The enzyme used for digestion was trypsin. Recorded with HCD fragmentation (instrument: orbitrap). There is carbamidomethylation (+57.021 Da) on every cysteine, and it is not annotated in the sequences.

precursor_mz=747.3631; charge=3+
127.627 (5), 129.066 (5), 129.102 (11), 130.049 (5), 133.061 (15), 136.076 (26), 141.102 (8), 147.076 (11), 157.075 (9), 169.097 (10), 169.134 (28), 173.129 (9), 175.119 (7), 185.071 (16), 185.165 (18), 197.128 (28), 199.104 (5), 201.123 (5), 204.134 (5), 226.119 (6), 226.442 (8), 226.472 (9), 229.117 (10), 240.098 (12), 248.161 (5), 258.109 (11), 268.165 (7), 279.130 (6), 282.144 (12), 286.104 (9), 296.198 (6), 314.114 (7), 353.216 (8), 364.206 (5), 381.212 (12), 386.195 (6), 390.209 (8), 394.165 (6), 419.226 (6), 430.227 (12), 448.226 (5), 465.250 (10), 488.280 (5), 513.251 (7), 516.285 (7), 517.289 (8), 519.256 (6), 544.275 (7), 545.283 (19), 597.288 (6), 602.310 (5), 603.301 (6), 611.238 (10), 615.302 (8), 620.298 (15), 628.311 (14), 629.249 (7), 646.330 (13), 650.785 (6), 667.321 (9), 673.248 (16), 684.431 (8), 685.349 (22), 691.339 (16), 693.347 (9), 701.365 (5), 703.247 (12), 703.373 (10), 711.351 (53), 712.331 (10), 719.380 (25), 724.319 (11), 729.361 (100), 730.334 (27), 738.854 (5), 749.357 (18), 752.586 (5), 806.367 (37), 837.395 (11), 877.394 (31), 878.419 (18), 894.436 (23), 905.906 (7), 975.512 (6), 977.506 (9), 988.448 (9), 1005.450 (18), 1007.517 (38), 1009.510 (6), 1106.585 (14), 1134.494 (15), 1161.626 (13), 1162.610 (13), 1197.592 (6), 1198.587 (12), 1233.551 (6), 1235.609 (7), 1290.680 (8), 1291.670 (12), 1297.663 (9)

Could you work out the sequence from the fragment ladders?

Charge 3+ and m/z 747.3631 put the neutral mass of the precursor at 2239.067 Da.

y ions: C-terminus first, starting mass water plus a proton (19.018):
y1 175.119: +156.101 = R
y3 390.209: +215.090 = maybe N + T, or Q + S; order not shown
y4 519.256: +129.047 = E
y5 620.298: +101.042 = T
y6 691.339: +71.041 = A
y7 806.367: +115.028 = D
y8 877.394: +71.027 = A
y9 1005.450: +128.056 = Q
y10 1134.494: +129.044 = E
y11 1233.551: +99.057 = V
How far from the last y ion to MH+? 1006.52 = a gap (residues unknown)

Take a proton (1.007) as the start and read the b series from the N-terminus:
b? 611.238: +610.231 = a gap (residues unknown)
b? 724.319: +113.081 = L/I
b? 837.395: +113.076 = L/I
b? 894.436: +57.041 = G
b? 1007.517: +113.081 = L/I
b? 1106.585: +99.068 = V
b? 1235.609: +129.024 = E

The steps fix (610.231 Da)LLGLVEQADATE(215.090 Da)R, where a mass stands for residues that they leave open. L is written for L/I.

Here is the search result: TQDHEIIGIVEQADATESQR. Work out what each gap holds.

610.231: TQDHE, 610.235 by calculation
215.090: SQ, 215.091 by calculation
Total: 2239.072 Da calculated, 2239.067 Da from the precursor.

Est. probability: 99%
Labelled peaks: y1 (175.12), internal ADA (258.11), y3 (390.21), y4 (519.26), b10-NH3++ (545.28), b5 (611.24), y5 (620.30), y6 (691.34), y13-H2O++ (693.35), b6 (724.32), y7 (806.37), b7 (837.40), y8 (877.39), b8 (894.44), y9-NH3 (988.45), y9 (1005.45), b9 (1007.52), b10 (1106.59), y10 (1134.49), y11 (1233.55), b11 (1235.61)